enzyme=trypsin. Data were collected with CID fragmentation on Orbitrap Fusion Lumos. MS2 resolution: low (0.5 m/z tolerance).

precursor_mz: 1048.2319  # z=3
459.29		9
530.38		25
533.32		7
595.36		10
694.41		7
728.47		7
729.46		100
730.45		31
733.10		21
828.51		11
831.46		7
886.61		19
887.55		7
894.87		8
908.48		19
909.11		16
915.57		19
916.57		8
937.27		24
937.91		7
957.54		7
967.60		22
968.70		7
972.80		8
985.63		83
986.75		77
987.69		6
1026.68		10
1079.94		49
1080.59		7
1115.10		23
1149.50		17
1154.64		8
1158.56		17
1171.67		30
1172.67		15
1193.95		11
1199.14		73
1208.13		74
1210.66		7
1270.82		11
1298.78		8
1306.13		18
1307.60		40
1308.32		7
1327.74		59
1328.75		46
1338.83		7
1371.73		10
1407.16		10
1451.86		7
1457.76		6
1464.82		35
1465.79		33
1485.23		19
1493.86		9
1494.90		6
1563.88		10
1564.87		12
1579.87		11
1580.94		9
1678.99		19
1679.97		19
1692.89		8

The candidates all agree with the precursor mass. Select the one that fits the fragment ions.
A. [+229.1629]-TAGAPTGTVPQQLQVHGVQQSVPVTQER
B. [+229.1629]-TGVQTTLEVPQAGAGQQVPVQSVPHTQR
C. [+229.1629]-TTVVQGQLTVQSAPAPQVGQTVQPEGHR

Candidate A, [+229.1629]-TAGAPTGTVPQQLQVHGVQQSVPVTQER. In terms of matched b and y ions, the counts are 30 for A, 4 for B and 3 for C.

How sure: 99%
Annotated peaks: y6 at 729.46 | b9 at 985.63 | y22(2+) or b22(2+) at 1208.13 | y12 at 1327.74 | y19(2+) at 1079.94 | y12+i at 1328.75 | y24(2+) at 1307.60 | y13 at 1464.82 | y13+i at 1465.79 | y6+i at 730.45 | y10 at 1171.67 | b4 at 530.38 | b17(2+) at 937.27 | y13(2+) at 733.10 | b15+i at 1679.97 | b16(2+) at 908.48 | b8 at 886.61 | y8 at 915.57 | b27(2+) at 1485.23 | b15 at 1678.99 | b24(2+) at 1306.13 | b21(2+) at 1158.56 | y10+i at 1172.67 | y14+i at 1564.87 | y11 at 1270.82 | y7 at 828.51 | b14 at 1579.87 | y27(2+) at 1407.16 | y14 at 1563.88 | y9-17 at 1026.68 | b14+i at 1580.94 | b3 at 459.29 | y8+i at 916.57 | y10-17 at 1154.64 | y4 at 533.32 | b8+i at 887.55 | b13 at 1451.86 | b12 at 1338.83 | b6 at 728.47 | b11 at 1210.66